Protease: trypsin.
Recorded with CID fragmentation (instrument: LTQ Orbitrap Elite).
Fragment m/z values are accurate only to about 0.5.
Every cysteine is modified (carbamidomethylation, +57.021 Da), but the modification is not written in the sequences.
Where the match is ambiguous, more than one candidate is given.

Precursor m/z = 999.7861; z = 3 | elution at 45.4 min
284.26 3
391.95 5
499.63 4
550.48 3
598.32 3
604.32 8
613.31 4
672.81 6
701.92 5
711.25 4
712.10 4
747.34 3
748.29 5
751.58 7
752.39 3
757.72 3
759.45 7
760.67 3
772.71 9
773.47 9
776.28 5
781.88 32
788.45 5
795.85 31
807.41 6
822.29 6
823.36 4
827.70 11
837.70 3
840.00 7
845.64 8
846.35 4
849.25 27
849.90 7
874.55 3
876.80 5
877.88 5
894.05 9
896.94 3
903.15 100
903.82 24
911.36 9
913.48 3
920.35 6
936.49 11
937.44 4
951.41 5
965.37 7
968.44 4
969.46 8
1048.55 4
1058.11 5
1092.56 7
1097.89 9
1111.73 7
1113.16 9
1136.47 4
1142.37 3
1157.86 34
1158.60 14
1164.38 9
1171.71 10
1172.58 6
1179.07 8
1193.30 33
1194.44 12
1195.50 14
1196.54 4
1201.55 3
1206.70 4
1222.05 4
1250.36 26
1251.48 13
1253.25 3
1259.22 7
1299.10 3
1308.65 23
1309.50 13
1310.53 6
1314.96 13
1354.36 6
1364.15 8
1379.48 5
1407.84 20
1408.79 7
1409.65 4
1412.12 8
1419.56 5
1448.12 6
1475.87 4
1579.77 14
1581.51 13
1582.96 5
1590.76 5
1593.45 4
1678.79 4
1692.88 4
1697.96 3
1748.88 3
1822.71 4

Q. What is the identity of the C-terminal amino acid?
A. Arginine, R.

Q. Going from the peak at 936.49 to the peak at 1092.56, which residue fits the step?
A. The spacing of 156.07 matches arginine (R), whose residue mass is 156.10.

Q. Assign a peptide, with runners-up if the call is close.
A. AGLEKNYCRNPDGDVGGPWCYTTNPR - 0.99

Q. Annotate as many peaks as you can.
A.
b6: 613.31
y6: 751.58
y6 isotope: 752.39
b7-NH3: 759.45
b14 2+ or y20 3+: 795.85
b15 2+: 845.64
y7: 911.36
b8: 936.49
b8 isotope: 937.44
b9: 1092.56
y19 2+: 1111.73
y20 2+: 1193.30
b10: 1206.70
y21 2+: 1250.36
y11: 1308.65
y11 isotope: 1309.50
y12: 1407.84
y12 isotope: 1408.79
b13: 1475.87
y14: 1579.77
b14: 1590.76

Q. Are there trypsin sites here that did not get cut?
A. 2 (after K5 and R9).

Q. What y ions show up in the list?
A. y6, y7, y11, y12, y14, y19, y20 and y21.

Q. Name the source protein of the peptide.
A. Plasminogen (PLG, P00747), residues 524 to 549.